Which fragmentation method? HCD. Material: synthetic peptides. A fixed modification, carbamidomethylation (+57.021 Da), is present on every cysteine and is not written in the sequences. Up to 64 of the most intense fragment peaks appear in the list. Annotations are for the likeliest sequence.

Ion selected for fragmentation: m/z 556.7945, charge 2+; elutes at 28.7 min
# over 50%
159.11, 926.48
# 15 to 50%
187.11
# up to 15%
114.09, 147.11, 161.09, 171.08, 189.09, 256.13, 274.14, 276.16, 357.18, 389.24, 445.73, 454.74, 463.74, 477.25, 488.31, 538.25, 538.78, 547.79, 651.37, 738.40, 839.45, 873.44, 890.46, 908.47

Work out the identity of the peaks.
| m/z | ion |
|---|---|
| 147.11 | y1 +K |
| 276.16 | y2 +E |
| 389.24 | y3 +L |
| 488.31 | y4 +V |
| 651.37 | y5 +Y |
| 738.40 | y6 +S |
| 839.45 | y7 +T |
| 926.48 | y8 +S |
| 463.74 | y8++ |
| 187.11 | b2 +SV |
| 274.14 | b3 +S |
| 908.47 | y8-H2O |
| 454.74 | y8-H2O++ |
| 256.13 | b3-H2O |
| 357.18 | b4-H2O |
| 159.11 | a2 |
| 547.79 | parent-H2O++ |
| 161.09 | int. ST-CO |
| 171.08 | int. ST-H2O |
| 189.09 | int. ST |

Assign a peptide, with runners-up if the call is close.
- SVSTSYVLEK: firm, 99%

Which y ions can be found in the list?
y1, y2, y3, y4, y5, y6, y7 and y8.